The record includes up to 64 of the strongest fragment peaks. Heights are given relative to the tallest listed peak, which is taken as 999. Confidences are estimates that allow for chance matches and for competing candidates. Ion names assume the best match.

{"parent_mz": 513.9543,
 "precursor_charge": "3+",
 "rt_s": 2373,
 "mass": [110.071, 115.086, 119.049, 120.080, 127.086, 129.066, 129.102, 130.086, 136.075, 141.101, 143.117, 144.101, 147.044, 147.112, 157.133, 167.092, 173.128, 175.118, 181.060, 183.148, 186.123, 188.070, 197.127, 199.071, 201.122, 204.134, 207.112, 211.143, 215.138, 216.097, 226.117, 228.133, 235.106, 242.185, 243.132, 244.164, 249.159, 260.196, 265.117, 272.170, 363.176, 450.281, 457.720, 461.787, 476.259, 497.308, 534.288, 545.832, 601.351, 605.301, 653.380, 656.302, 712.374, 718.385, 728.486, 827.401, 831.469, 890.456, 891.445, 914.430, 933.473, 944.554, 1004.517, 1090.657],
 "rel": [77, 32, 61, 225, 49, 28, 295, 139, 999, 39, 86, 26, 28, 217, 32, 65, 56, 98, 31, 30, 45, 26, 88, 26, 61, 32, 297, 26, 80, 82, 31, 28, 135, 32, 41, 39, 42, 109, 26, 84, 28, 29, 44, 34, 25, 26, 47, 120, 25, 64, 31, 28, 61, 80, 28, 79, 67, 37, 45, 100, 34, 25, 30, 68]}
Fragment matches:
* 110.071 = immonium H
* 129.102 = y1-H2O
* 130.086 = y1-NH3
* 136.075 = immonium Y
* 147.112 = y1
* 207.112 = a2
* 215.138 = int(IE-CO)
* 216.097 = int(SQ)
* 226.117 = int(QP)
* 235.106 = b2
* 242.185 = y2-H2O
* 243.132 = int(IE)
* 260.196 = y2
* 363.176 = int(PAH[+57.0215])
* 461.787 = y7 2+
* 476.259 = int(PAH[+57.0215]I)
* 497.308 = y8 2+
* 545.832 = y9 2+
* 601.351 = y10-NH3 2+
* 605.301 = int(PAH[+57.0215]IE)
* 653.380 = y11 2+
* 718.385 = int(PAH[+57.0215]IEI)
* 728.486 = y6
* 1090.657 = y9
Candidates:
- YASQPAH[+57.0215]IEIILK	85%
- something unlisted	15%
PTMs: carbamidomethylation on H7
Theoretical neutral mass: 1538.8457 Da
Residues the ladder does not order: Y1-A2, S3-Q4, I8-I11

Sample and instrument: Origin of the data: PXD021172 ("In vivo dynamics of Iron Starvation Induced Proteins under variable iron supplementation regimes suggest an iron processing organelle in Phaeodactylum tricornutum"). Sample from Phaeodactylum tricornutum. Sample conditions: material: cells. Enzymatic digestion was performed using trypsin. What were the spectra measured on? Q Exactive Plus.